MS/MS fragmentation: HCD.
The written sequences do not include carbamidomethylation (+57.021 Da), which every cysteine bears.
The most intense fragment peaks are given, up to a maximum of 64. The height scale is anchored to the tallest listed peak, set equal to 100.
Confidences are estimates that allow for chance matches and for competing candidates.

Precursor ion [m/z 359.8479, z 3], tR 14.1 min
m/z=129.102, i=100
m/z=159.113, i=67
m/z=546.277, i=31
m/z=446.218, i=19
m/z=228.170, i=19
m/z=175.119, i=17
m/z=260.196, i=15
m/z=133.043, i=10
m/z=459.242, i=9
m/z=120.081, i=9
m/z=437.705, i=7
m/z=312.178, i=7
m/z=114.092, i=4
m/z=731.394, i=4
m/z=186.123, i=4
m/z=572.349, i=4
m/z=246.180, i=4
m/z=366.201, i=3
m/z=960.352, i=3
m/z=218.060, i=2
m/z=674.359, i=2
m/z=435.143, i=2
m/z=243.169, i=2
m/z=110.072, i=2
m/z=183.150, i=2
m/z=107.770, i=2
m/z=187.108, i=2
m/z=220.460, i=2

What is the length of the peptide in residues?
Number of residues: 9.

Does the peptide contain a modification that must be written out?
No, nothing to report.

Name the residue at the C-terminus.
R, that is, arginine.

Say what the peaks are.
110.072 imm H, 120.081 imm F, 133.043 imm C(cam), 159.113 a2+, 175.119 y1+, 186.123 internal-GK, 187.108 b2+, 218.060 internal-CG, 312.178 y2+, 366.201 y6++, 437.705 y7-NH3++, 446.218 y7++, 459.242 y3+, 546.277 y4+, 731.394 y6+

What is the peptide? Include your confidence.
- SVCGKSFHR, 99%

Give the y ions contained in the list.
y1, y2, y3, y4, y6 and y7.

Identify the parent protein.
Zinc finger and BTB domain-containing protein 11 (ZBTB11, O95625), residues 738 to 746.